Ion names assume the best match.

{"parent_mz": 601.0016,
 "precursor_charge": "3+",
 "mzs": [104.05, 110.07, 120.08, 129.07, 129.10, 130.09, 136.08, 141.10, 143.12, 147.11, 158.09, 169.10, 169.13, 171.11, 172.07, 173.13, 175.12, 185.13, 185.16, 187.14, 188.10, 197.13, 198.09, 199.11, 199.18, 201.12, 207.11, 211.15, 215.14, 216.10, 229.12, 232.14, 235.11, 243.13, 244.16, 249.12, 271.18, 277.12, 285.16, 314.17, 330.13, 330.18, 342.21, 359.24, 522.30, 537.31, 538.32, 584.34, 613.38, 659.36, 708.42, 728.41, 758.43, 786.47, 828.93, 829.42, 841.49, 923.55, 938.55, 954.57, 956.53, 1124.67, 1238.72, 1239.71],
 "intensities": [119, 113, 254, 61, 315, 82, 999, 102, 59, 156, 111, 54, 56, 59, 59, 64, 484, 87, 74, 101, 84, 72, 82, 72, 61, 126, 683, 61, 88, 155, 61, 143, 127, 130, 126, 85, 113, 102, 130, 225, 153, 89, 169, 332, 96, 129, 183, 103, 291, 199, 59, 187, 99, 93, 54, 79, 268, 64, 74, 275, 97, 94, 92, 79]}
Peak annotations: 147.11 y1 +K, 613.38 y5, 728.41 y6 +D, 841.49 y7 +I, 954.57 y8 +L, 1238.72 y11 +NGL, 235.11 b2 +AY, 129.10 y1-H2O, 130.09 y1-NH3, 829.42 b8-H2O, 207.11 a2, 285.16 int LNG, 136.08 imm(Y)
Leading candidate: AYNTLNGLLIDNRPVK (0.99)
PTMs: none
Theoretical neutral mass: 1799.9894 Da
Intensity explained: 39%
Backbone bonds with an ion: 7 of 15
Source protein: RNA binding domain-containing protein (NCU01793, Q1K554)
Position in protein: 127-142
Species: Neurospora crassa

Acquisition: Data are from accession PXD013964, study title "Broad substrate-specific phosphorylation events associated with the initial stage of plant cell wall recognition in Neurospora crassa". In terms of species, the sample is from Neurospora crassa. The sample: strain: FGSC 2489; genotype: wild type; medium: Vogel's salts, pre-grown on 2% sucrose; treatment: glucomannodextrins; dose: 2 mM; time: 2 minute. Digestion was done with trypsin. Measurements were performed with Q Exactive as the instrument.